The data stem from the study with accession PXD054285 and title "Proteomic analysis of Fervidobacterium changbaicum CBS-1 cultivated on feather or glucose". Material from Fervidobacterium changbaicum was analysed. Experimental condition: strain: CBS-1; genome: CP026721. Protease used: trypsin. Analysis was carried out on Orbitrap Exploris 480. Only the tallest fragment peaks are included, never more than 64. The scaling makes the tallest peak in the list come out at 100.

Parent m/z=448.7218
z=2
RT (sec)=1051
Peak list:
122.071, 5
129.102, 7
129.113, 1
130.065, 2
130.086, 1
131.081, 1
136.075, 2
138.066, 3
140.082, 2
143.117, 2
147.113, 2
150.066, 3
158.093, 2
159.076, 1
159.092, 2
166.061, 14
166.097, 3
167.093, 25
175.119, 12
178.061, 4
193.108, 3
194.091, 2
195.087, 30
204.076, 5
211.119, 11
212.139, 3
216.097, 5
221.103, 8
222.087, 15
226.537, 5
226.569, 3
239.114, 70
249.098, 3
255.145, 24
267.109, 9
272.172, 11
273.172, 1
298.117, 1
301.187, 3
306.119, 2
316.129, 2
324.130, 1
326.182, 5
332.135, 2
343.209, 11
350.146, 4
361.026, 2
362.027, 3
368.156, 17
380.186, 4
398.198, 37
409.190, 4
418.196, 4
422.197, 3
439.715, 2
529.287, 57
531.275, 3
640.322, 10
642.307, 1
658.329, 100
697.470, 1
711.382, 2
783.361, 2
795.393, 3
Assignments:
* 129.113 = immonium R
* 158.093 = y1-NH3
* 159.092 = immonium W
* 175.119 = y1
* 211.119 = a2
* 221.103 = b2-H2O
* 239.114 = b2
* 249.098 = internal HE-H2O
* 255.145 = y2-NH3
* 267.109 = internal HE
* 272.172 = y2
* 298.117 = internal EW-H2O
* 316.129 = internal EW
* 326.182 = y3-NH3
* 343.209 = y3
* 350.146 = b3-H2O
* 368.156 = b3
* 398.198 = y6++
* 439.715 = parent-H2O++
* 529.287 = y4
* 640.322 = y5-H2O
* 658.329 = y5
* 795.393 = y6
Ranking:
1) THEWAPR (99%)
PTMs: none
Chemical formula: C40H57N13O11
Error: -1.1 ppm
Cleavages seen: 6 of 6
Protein match: Urocanate hydratase (hutU, A0ABX5QSJ1)
Location: 87-93
Measured neutral mass: 895.429 Da